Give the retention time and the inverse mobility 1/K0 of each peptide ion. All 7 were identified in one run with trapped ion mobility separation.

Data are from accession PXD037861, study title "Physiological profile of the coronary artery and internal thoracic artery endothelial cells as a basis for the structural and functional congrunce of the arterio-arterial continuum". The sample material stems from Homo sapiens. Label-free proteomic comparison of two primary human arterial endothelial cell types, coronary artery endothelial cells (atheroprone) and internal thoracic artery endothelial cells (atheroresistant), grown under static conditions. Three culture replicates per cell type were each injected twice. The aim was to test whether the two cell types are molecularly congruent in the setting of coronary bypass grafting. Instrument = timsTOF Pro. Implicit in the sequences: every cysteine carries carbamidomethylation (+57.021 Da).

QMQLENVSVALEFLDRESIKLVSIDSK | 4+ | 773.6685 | 46.6 min | 1.020
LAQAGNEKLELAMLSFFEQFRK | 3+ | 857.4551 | 45.3 min | 1.117
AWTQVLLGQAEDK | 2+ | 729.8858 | 29.3 min | 1.039
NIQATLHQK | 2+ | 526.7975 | 9.1 min | 0.895
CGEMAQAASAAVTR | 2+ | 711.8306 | 15.3 min | 0.997
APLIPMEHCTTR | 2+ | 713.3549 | 16.7 min | 1.020
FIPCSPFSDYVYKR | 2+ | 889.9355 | 28.7 min | 1.125